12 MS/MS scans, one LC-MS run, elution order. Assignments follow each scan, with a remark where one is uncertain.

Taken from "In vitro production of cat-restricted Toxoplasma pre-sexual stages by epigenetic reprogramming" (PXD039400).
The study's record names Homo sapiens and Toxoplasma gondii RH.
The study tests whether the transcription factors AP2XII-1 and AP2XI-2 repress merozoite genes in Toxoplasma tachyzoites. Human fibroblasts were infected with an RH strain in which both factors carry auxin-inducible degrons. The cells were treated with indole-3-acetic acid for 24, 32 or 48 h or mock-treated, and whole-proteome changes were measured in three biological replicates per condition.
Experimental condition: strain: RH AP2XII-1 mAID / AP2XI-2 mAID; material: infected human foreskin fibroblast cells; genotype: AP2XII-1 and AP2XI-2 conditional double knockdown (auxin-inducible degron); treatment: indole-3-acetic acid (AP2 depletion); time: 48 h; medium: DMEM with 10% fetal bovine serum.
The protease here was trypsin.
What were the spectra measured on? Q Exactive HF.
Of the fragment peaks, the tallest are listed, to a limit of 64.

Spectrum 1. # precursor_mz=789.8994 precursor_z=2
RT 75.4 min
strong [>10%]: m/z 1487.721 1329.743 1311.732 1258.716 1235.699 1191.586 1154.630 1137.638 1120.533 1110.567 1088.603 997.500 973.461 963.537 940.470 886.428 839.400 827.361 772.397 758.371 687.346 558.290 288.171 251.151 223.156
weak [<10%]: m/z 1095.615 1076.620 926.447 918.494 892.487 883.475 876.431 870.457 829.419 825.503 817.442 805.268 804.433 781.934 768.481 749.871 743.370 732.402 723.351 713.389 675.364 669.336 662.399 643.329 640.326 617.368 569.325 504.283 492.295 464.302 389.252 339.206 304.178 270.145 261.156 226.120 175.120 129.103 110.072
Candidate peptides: {"SSLVAFSGAAEPAGGEK isolated at M+1": "90%"}
Matched intensity: 28%
Ions assigned: 1120.533: y12 | 558.290: y6 | 973.461: y11 | 886.428: y10 | 758.371: y8 | 270.145: b3-18 | 829.419: y9 | 226.120: internal PAG | 129.103: y1-18

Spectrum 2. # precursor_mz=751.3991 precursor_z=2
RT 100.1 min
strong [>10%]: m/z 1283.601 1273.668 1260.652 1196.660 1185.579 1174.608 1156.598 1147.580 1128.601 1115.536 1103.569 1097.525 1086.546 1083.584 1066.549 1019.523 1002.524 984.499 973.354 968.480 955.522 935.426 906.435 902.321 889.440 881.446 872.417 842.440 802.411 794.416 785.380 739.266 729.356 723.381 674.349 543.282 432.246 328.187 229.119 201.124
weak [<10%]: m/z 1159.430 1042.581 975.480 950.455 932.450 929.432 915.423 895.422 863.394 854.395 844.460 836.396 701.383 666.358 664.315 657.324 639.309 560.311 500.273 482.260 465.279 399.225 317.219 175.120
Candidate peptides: {"DLVATLSQNQN[+0.9840]GLK": "99%"}
Matched intensity: 50%
Species: Toxoplasma gondii
Ions assigned: 889.440: y8 | 1174.608: y11 | 1103.569: y10 | 1002.524: y9 | 1156.598: y11-18 | 674.349: y6 | 1185.579: b11 | 872.417: y8-17 | 229.119: b2 | 432.246: y4 | 201.124: a2 | 328.187: b3 | 802.411: y7 | 785.380: y7-17 | 1086.546: y10-17 | 543.282: y5-17 | 1273.668: y12 | 482.260: b5-18 | 317.219: y3 | 560.311: y5 | 657.324: y6-17 | 399.225: b4 | 500.273: b5

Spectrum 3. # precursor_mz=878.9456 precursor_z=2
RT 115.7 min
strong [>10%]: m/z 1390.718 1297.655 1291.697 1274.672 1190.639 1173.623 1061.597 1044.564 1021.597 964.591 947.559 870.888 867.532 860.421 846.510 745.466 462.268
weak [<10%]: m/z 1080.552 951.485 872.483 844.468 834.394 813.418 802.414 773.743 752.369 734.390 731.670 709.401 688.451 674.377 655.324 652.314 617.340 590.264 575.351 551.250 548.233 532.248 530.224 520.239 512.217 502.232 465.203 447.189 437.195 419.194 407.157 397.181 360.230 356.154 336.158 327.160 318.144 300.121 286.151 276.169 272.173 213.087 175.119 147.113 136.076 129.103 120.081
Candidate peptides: {"ETSFTENTTGLISVTR isolated at M+1": "99%"}
Matched intensity: 58%
Species: Toxoplasma gondii
Ions assigned: 1291.697: y12 | 1061.597: y10 | 1190.639: y11 | 947.559: y9 | 846.510: y8 | 745.466: y7 | 1274.672: y12-17 | 1173.623: y11-17 | 462.268: y4 | 1044.564: y10-17 | 575.351: y5 | 465.203: b4 | 175.119: y1 | 120.081: imm F | 300.121: b3-18 | 447.189: b4-18 | 688.451: y6 | 548.233: b5-18 | 213.087: b2-18 | 276.169: y2 | 336.158: internal TSF

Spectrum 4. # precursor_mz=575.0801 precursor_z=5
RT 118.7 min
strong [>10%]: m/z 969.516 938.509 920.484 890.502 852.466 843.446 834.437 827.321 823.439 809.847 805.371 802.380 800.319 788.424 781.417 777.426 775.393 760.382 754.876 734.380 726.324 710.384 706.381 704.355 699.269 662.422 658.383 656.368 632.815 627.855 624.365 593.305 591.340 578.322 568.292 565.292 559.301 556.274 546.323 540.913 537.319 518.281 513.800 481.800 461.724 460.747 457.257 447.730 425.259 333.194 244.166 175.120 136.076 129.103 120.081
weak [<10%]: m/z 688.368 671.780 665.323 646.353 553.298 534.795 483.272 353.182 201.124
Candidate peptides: {"TDSEHEQKEEEAFGVELPLRPGM[+15.9949]AR": "70%", "TDSEHEQKEEEAFGVELPLRP[+15.9949]GMAR": "15%"}
The site of the modification is ambiguous.
Species: Toxoplasma gondii
Ions assigned under the best match: 457.257: y8(2+) | 578.322: y10(2+) | 656.368: y12(2+) | 425.259: y8-64(2+) | 546.323: y10-64(2+) | 624.365: y12-64(2+) | 513.800: y9(2+) | 627.855: y11(2+) | 827.321: b7 | 120.081: imm F | 481.800: y9-64(2+) | 175.120: y1 | 483.272: y5-64 | 671.780: b11(2+)

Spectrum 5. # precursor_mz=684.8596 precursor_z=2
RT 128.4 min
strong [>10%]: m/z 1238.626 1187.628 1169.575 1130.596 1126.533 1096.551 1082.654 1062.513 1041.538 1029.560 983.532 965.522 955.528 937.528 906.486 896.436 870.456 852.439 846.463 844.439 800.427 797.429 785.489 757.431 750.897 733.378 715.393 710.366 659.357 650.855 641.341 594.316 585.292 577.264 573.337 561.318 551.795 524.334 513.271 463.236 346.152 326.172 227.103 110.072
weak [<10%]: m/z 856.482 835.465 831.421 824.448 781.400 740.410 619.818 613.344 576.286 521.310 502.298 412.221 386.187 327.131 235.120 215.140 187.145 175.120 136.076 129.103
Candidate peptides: {"HPEVPVPNLHVM": "65%"}
Ions assigned: 983.532: b9 | 965.522: b9-18 | 710.366: y6 | 870.456: b8 | 906.486: y8 | 852.439: b8-18 | 659.357: b6 | 641.341: b6-18 | 551.795: b10-18(2+) | 346.152: b3-18 | 110.072: imm H | 561.318: internal PNLHV | 463.236: b4 | 326.172: internal PEV | 235.120: b2 | 386.187: y3 | 521.310: internal PVPNL

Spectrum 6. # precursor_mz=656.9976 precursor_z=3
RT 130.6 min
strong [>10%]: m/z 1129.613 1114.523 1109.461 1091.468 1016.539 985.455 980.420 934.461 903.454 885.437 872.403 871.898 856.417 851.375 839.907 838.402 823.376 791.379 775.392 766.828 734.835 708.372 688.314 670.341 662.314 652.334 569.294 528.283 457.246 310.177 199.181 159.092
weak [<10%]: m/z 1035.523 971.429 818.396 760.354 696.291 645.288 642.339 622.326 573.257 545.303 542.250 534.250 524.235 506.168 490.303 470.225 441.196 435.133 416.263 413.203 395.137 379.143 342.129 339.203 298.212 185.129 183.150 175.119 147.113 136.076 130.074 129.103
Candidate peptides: {"LLPLQAM[+15.9949]ETPEYEQLR with a sodium ion in place of a proton (+21.982 Da) (unlocalised)": "90%"}
Species: Toxoplasma gondii
Ions assigned: 839.907: y14-64(2+) | 934.461: b8 | 791.379: y13-64(2+) | 708.372: y5 | 734.835: y12-64(2+) | 528.283: y4-17 | 766.828: y12(2+) | 199.181: a2 | 871.898: y14(2+) | 823.376: y13(2+) | 1035.523: b9 | 545.303: y4 | 416.263: y3 | 136.076: imm Y | 175.119: y1

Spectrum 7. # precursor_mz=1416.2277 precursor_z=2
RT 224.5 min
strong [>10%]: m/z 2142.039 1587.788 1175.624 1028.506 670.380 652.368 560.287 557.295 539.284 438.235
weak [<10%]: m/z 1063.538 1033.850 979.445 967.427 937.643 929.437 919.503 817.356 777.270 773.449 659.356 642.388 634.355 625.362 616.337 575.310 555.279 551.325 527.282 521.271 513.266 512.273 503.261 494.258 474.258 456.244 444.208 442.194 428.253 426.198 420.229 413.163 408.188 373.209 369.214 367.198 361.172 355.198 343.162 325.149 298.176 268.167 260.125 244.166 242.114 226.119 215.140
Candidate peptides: {"TSATLTIPQTDLPEADQQFLVGC[+57.0215]VPK isolated at M+2": "90%"}
Matched intensity: 61%
Species: Toxoplasma gondii
Ions assigned: 1587.788: y14 | 2142.039: y19 | 557.295: b6-18 | 560.287: y5 | 670.380: b7-18 | 1175.624: y10 | 919.503: y8 | 456.244: b5-18 | 555.279: internal PQTDL | 442.194: internal PQTD | 343.162: b4-18 | 659.356: y6 | 244.166: y2 | 575.310: b6 | 503.261: y4 | 361.172: b4 | 474.258: b5 | 226.119: internal PQ | 242.114: b3-18 | 260.125: b3 | 215.140: internal TL | 373.209: internal SATL

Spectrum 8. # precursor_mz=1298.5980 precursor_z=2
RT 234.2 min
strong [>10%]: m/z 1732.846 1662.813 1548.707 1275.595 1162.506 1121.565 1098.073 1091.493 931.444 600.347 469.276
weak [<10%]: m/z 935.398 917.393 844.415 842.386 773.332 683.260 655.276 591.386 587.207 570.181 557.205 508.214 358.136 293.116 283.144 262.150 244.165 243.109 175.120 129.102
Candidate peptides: {"NQDNDIYALC[+57.0215]LLAC[+57.0215]SEDPQLSR isolated at M+1": "99%"}
Matched intensity: 76%
Species: Toxoplasma gondii
Ions assigned: 600.347: y5 | 1548.707: y13 | 1732.846: y15 | 1162.506: y10 | 1275.595: y11 | 1091.493: y9 | 931.444: y8 | 844.415: y7 | 587.207: b5 | 570.181: b5-17 | 683.260: b6-17 | 243.109: b2 | 358.136: b3 | 262.150: y2 | 175.120: y1

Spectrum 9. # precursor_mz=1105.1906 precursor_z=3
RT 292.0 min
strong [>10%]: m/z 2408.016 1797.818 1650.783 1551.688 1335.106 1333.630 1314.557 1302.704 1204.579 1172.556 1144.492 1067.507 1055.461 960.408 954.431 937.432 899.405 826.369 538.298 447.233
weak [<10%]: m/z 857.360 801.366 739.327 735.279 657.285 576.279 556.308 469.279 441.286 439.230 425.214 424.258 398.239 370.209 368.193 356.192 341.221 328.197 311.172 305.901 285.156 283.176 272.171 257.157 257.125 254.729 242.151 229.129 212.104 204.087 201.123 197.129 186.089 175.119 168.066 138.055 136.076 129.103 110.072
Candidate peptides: unknown

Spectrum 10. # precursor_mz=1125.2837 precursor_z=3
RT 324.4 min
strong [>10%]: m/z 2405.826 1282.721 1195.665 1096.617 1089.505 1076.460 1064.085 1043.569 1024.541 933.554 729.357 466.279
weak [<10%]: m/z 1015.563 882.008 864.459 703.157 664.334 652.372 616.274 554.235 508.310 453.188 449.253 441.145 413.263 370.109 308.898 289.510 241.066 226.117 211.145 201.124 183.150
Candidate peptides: {"SLLPFDQQLPSPSTPSPLIASVYPLASVPPPR isolated at M+2": "60%"}
Ions assigned: 1096.617: y10 | 933.554: y9 | 1282.721: y12 | 466.279: y4 | 1024.541: b9-18 | 729.357: internal PFDQQL | 616.274: internal PFDQQ | 449.253: y4-17 | 211.145: internal LP | 183.150: internal LP-28 | 201.124: b2

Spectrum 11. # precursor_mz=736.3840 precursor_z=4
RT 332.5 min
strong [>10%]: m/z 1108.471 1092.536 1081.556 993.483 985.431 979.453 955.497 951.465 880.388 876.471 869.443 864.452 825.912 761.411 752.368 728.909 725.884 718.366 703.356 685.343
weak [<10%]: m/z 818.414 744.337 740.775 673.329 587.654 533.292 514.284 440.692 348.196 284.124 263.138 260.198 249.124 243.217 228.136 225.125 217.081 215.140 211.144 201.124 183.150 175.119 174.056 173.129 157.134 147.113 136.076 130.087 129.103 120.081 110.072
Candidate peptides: {"LQGPSPFEVLLSEAGGQRPYFSNALLK + an aluminium ion in place of three protons (+23.958 Da) (site open)": "40%"}
Ions assigned: 979.453: b9 | 1092.536: b10 | 880.388: b8 | 869.443: y16(2+) | 761.411: y14(2+) | 725.884: y13(2+) | 260.198: y2 | 120.081: imm F | 136.076: imm Y | 147.113: y1 | 129.103: y1-18 | 201.124: internal LS | 173.129: internal LS-28 | 217.081: internal SE | 130.087: y1-17 | 225.125: b2-17

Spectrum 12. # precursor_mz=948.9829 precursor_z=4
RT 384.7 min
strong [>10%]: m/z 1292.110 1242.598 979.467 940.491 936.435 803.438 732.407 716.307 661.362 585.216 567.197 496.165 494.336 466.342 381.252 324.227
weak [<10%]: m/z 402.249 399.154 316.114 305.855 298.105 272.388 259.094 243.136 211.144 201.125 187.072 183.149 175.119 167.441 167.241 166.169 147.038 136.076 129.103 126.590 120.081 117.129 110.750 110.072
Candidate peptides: {"EGEESALPLLGLVGDQILSHFGGNFEAAHAAATSGGLR isolated at M+1": "90%"}
Matched intensity: 72%
Species: Toxoplasma gondii
Ions assigned: 1242.598: y25(2+) | 940.491: y10 | 803.438: y9 | 732.407: y8 | 979.467: y20(2+) | 661.362: y7 | 585.216: b6-18 | 716.307: b7 | 494.336: internal PLLGL | 381.252: internal PLLG | 324.227: internal LPL | 211.144: internal LP | 402.249: y4 | 298.105: b3-18 | 183.149: internal LP-28 | 316.114: b3 | 259.094: internal EE | 187.072: b2 | 175.119: y1 | 201.125: internal LS | 120.081: imm F | 110.072: imm H